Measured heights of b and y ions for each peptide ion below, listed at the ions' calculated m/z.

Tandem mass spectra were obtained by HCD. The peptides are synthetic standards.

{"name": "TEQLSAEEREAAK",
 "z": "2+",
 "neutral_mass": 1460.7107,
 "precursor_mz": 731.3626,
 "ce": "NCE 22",
 "ions": [[616.3175, 999, "y11^2"], [1315.6124, 519, "b12"], [990.4850, 509, "y9"], [359.1561, 390, "b3"], [147.1128, 280, "y1"], [903.4531, 260, "y8"], [1244.5753, 260, "b11"], [1103.5691, 220, "y10"], [218.1499, 210, "y2"], [703.3734, 210, "y6"], [1173.5382, 140, "b10"], [622.7913, 130, "b11^2"], [289.1870, 120, "y3"], [574.3307, 120, "y5"], [832.4159, 120, "y7"], [231.0975, 110, "b2"], [472.2402, 110, "b4"]]}

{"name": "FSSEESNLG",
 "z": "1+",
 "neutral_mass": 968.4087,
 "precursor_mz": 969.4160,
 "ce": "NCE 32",
 "ions": [[894.3840, 999, "b8"], [580.2249, 824, "b5"], [781.2999, 789, "b7"], [451.1823, 754, "b4"], [667.2570, 648, "b6"], [235.1077, 526, "b2"], [648.2835, 508, "y6"], [303.1663, 350, "y3"]]}

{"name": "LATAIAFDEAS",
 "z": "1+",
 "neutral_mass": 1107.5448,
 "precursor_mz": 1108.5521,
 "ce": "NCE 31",
 "ions": [[357.2133, 999, "b4"], [286.1761, 529, "b3"], [470.2973, 340, "b5"], [185.1284, 270, "b2"], [541.3344, 250, "b6"], [803.4298, 50, "b8"], [932.4724, 50, "b9"]]}

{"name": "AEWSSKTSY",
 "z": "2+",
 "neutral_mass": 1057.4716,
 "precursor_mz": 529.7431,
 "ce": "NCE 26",
 "ions": [[858.3992, 999, "y7"], [672.3199, 709, "y6"], [201.0870, 629, "b2"], [429.7032, 559, "y7^2"], [585.2878, 290, "y5"], [182.0812, 200, "y1"], [387.1663, 100, "b3"], [269.1132, 90, "y2"], [877.4050, 90, "b8"], [498.2558, 80, "y4"], [474.1983, 50, "b4"], [790.3730, 50, "b7"], [370.1609, 30, "y3"], [494.2245, 20, "y8^2"], [689.3253, 20, "b6"], [987.4418, 20, "y8"]]}

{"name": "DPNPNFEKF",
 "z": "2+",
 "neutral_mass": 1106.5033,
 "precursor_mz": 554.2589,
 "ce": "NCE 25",
 "ions": [[781.3879, 999, "y6"], [496.7455, 280, "y8^2"], [895.4308, 270, "y7"], [814.3366, 230, "b7"], [213.0870, 210, "b2"], [448.2191, 210, "y7^2"], [166.0863, 190, "y1"], [294.1812, 190, "y2"], [327.1299, 180, "b3"], [391.1976, 120, "y6^2"], [423.2238, 90, "y3"], [570.2922, 80, "y4"], [684.3351, 70, "y5"], [685.2940, 70, "b6"], [942.4316, 60, "b8"], [538.2256, 30, "b5"], [471.7194, 10, "b8^2"]]}

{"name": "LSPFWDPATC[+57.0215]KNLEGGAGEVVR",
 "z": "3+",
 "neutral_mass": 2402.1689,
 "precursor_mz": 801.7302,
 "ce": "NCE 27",
 "ions": [[829.4200, 999, "y16^2"], [979.9731, 410, "y18^2"], [744.3999, 310, "y8"], [886.9334, 310, "y17^2"], [873.4424, 190, "y9"], [1102.0337, 170, "y20^2"], [745.3750, 120, "y14^2"], [1053.5073, 110, "y19^2"], [1100.5695, 100, "y11"], [986.5266, 90, "y10"], [201.1234, 70, "b2"], [559.3198, 60, "y5"], [687.3784, 50, "y7"], [914.4407, 50, "b8"], [175.1190, 40, "y1"], [280.1635, 30, "y5^2"], [631.3239, 30, "b5"], [746.3508, 30, "b6"], [780.8936, 30, "y15^2"], [1015.4883, 30, "b9"], [1145.5497, 30, "y21^2"], [1228.6644, 30, "y12"], [1388.6951, 30, "y13"], [614.8359, 20, "y12^2"], [694.8512, 20, "y13^2"]]}

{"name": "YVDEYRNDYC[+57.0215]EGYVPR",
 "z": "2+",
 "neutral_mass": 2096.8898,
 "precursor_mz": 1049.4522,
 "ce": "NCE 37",
 "ions": [[272.1717, 999, "y2"], [591.3250, 872, "y5"], [1043.4615, 861, "y8"], [1055.4429, 627, "b8"], [860.8729, 553, "y13^2"], [175.1190, 436, "y1"], [796.3516, 425, "y12^2"], [378.1660, 361, "b3"], [1272.5314, 340, "y10"], [263.1390, 330, "b2"], [371.2401, 223, "y3"], [1564.6010, 213, "b12"], [880.3982, 202, "y7"], [1158.4884, 202, "y9"], [720.3675, 149, "y6"], [507.2086, 138, "b4"], [826.3730, 106, "b6"], [1218.5062, 106, "b9"], [534.3035, 96, "y4"], [1507.5795, 96, "b11"], [1727.6642, 96, "b13"], [714.8199, 74, "y11^2"], [918.3863, 64, "y14^2"], [1826.7327, 64, "b14"], [1378.5369, 53, "b10"], [940.4159, 42, "b7"], [670.2719, 32, "b5"], [782.8041, 32, "b12^2"]]}

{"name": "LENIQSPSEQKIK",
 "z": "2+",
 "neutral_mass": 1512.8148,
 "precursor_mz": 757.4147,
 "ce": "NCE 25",
 "ions": [[916.5098, 999, "y8"], [357.1768, 969, "b3"], [1044.5684, 789, "y9"], [636.3513, 749, "y11^2"], [829.4778, 699, "y7"], [470.2609, 440, "b4"], [243.1339, 320, "b2"], [147.1128, 180, "y1"], [598.3195, 180, "b5"], [700.8726, 160, "y12^2"], [1157.6525, 160, "y10"], [260.1969, 130, "y2"], [685.3515, 130, "b6"], [1271.6954, 120, "y11"], [516.3504, 110, "y4"], [579.3299, 60, "y10^2"], [1254.6324, 50, "b11"], [388.2918, 40, "y3"], [522.7878, 40, "y9^2"], [684.3619, 40, "b12^2"], [1367.7166, 40, "b12"]]}

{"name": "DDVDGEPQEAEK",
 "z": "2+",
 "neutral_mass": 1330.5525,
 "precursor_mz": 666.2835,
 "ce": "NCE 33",
 "ions": [[701.3464, 999, "y6"], [1002.4374, 569, "y9"], [231.0612, 380, "b2"], [887.4105, 350, "y8"], [347.1925, 110, "y3"], [476.2351, 110, "y4"], [330.1296, 90, "b3"], [147.1128, 50, "y1"], [830.3890, 50, "y7"], [1101.5059, 50, "y10"], [445.1565, 40, "b4"], [276.1554, 30, "y2"], [351.1768, 30, "y6^2"], [631.2206, 30, "b6"], [502.1780, 20, "b5"], [604.2937, 20, "y5"], [856.3319, 20, "b8"]]}

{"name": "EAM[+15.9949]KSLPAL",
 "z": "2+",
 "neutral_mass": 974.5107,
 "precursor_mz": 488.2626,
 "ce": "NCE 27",
 "ions": [[300.1918, 999, "y3"], [132.1019, 607, "y1"], [676.3334, 228, "b6"], [844.4233, 152, "b8"], [203.1390, 139, "y2"], [628.4028, 139, "y6"], [775.4382, 139, "y7"], [387.1967, 76, "b7^2"], [201.0870, 63, "b2"], [413.2758, 51, "y4"], [348.1224, 38, "b3"], [422.7153, 38, "b8^2"], [423.7413, 38, "y8^2"], [563.2494, 38, "b5"], [846.4753, 13, "y8"]]}